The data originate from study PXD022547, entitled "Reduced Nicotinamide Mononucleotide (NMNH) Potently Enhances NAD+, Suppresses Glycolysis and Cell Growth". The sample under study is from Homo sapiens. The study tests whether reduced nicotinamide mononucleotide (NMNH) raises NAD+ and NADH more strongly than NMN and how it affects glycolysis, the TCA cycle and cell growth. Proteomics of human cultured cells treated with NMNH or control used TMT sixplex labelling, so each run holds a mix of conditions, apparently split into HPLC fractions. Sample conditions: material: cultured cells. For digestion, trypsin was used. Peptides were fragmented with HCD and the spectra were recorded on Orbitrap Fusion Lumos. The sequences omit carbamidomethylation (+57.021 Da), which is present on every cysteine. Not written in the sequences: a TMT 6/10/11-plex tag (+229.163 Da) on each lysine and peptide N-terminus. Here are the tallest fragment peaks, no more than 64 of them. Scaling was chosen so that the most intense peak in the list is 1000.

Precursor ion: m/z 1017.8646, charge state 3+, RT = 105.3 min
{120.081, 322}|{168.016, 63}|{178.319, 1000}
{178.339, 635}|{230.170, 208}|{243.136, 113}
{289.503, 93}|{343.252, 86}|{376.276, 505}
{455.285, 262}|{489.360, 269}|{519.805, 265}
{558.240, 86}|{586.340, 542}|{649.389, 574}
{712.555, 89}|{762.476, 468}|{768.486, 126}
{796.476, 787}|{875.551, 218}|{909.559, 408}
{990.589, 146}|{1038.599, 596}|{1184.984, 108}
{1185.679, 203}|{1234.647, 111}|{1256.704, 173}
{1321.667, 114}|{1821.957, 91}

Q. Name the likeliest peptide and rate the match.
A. {"IQDPLIEFAQVCSSDEDILCLK": "near certain, 99%"}

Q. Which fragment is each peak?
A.
120.081 imm(F)
230.170 cleaved tag
343.252 b1
376.276 y1
489.360 y2
586.340 b3
649.389 y3
762.476 y4
796.476 b5
875.551 y5
909.559 b6
990.589 y6
1038.599 b7
1185.679 b8
1234.647 y8
1256.704 b9
1321.667 y9

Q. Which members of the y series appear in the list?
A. y1, y2, y3, y4, y5, y6, y8 and y9.

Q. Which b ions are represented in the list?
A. b1, b3, b5, b6, b7, b8 and b9.